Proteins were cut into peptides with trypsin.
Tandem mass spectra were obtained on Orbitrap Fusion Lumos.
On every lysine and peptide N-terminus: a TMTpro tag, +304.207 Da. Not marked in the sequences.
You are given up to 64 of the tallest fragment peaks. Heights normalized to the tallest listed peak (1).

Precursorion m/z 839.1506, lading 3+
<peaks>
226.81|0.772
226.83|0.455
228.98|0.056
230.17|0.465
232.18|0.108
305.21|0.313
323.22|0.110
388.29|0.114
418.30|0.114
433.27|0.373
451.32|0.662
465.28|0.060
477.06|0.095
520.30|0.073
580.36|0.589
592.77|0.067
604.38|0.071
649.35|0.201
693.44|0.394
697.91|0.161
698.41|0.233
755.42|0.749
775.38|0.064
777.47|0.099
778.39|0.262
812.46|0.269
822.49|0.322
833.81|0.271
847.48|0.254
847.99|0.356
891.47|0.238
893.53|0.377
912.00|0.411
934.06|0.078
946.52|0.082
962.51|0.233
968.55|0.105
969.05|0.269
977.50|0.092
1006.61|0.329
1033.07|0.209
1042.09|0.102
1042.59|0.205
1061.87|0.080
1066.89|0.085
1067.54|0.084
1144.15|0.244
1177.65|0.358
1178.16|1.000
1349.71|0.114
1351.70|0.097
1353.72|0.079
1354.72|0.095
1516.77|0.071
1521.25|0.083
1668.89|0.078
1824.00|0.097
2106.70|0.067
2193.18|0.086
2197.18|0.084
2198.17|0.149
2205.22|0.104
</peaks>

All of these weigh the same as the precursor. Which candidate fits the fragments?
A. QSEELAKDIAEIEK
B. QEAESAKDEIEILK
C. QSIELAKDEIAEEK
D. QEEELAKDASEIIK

Answer: A

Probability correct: 99%
Peak annotations: 451.32 = y1; 580.36 = y2; 693.44 = y3; 822.49 = y4; 893.53 = y5; 1006.61 = y6; 777.47 = y8++; 934.06 = y11++; 1042.09 = y13++; 433.27 = b1; 520.30 = b2; 649.35 = b3; 778.39 = b4; 891.47 = b5; 962.51 = b6; 697.91 = b7++; 755.42 = b8++; 847.48 = b10++; 912.00 = b11++; 968.55 = b12++; 1033.07 = b13++; 305.21 = intact tag; 698.41 = b7++ isotope; 847.99 = b10++ isotope; 1042.59 = y13++ isotope